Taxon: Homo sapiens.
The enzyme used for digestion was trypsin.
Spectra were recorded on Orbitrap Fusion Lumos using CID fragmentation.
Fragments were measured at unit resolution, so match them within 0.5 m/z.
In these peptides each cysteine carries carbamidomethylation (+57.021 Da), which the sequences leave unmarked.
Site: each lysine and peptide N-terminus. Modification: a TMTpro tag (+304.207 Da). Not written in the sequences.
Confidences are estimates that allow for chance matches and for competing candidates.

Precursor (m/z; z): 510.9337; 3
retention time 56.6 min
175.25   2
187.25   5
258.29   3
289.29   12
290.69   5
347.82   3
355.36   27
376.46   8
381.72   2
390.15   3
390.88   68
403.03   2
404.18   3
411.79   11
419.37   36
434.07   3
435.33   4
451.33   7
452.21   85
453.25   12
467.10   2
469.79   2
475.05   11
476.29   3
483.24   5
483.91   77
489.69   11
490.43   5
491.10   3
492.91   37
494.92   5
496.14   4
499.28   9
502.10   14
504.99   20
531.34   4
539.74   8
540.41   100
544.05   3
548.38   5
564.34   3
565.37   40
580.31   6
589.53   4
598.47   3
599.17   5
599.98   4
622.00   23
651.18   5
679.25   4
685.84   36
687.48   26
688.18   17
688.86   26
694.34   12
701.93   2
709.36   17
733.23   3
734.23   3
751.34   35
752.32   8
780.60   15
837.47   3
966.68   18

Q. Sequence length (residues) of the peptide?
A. A total of 10 residues.

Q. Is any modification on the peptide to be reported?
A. No modification to report.

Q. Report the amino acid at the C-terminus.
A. Residue: arginine (R).

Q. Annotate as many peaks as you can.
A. {"y1": 175.25, "y2": 289.29, "y5^2": 347.82, "b3^2": 355.36, "y6^2": 376.46, "b4^2": 390.88, "y7^2": 411.79, "b5^2": 419.37, "y3 or b1": 452.21, "b6-H2O^2": 475.05, "b6^2": 483.91, "prec-H2O^3": 504.99, "y9^2 or b7^2": 540.41, "y4": 565.37, "b2": 580.31, "b8^2": 622.00, "y5": 694.34, "b3": 709.36, "y6": 751.34, "y6 M+1": 752.32, "b4": 780.60, "b5": 837.47, "b6": 966.68}

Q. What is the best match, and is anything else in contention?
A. FQEAGELYNR 99%